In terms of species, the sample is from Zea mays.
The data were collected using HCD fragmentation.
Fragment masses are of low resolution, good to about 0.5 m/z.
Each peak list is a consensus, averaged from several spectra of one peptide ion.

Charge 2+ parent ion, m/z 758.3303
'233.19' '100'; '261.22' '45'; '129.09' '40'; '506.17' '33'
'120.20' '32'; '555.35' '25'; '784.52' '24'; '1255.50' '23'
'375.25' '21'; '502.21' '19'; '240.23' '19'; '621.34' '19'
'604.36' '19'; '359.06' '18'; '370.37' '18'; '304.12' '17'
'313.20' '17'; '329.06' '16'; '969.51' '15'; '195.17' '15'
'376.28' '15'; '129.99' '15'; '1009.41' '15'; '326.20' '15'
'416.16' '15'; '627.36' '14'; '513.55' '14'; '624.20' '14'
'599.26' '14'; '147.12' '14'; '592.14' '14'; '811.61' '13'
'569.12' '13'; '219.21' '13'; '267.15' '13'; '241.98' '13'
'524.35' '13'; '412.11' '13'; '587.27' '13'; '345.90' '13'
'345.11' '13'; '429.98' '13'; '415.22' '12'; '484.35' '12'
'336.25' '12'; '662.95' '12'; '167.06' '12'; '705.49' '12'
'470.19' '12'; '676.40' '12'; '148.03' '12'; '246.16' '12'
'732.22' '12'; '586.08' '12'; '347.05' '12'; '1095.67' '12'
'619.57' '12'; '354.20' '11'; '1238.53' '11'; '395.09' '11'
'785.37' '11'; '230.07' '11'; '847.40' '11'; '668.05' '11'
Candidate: FLDGNGQYDMNNK
Certainty: 0.99
Mods: none
Elemental formula: C64H94N18O23S
Monoisotopic mass: 1514.6460 Da
Explained intensity: 38%
Cleavages seen: 8 of 12
Order not fixed by the main ion series: F1-D3, G4-N5
Marked peaks: 129.09 (y1-18) | 147.12 (y1) | 233.19 (a2) | 261.22 (y2 or b2) | 375.25 (y3) | 376.28 (b3) | 415.22 (b4-18) | 506.17 (y4) | 587.27 (b6-17) | 604.36 (b6) | 621.34 (y5) | 784.52 (y6) | 785.37 (y6 M+1) | 969.51 (y8) | 1238.53 (b11-17 or y11-17) | 1255.50 (y11 or b11)